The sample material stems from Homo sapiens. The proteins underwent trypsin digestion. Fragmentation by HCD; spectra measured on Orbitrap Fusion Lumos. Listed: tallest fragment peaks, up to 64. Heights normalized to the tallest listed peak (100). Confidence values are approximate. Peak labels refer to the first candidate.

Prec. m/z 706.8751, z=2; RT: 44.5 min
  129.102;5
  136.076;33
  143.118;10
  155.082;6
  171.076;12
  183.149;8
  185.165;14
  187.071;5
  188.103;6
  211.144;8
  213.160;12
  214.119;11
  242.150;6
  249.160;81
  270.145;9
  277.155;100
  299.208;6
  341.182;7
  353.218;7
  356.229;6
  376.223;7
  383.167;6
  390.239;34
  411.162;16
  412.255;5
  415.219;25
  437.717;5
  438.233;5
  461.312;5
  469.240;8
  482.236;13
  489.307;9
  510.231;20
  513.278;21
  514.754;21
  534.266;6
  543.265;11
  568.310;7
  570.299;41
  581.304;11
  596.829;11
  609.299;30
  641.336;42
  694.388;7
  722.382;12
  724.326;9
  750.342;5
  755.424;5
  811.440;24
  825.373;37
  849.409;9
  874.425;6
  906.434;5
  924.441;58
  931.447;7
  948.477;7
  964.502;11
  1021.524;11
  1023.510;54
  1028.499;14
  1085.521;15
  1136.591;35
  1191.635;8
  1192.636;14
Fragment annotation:
mz,ion
415.219,y4
609.299,y6 +GH
724.326,y7 +D
825.373,y8 +T
924.441,y9 +V
1023.510,y10 +V
1136.591,y11 +I
277.155,b2 +YL
390.239,b3 +I
489.307,b4 +V
187.071,y2-18
534.266,y5-18
906.434,y9-18
249.160,a2
461.312,a4
183.149,int. PL-28
185.165,int. IV-28
211.144,int. PL
213.160,int. IV
411.162,int. TDGH
136.076,immonium Y
Candidate peptides:
  YLIVVTDGHPLEG (prob. 0.99)
Mods: none; Formula: C65H101N15O20; Calculated mass: 1411.7347 Da; Mass error: +0.6 ppm; Intensity explained: 55%; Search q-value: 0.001; Protein: Collagen alpha-1(VI) chain (COL6A1, P12109); Protein positions: 152-164; Species: Homo sapiens; Order not shown by the fragments: Y1-L2, G8-H9, P10-G13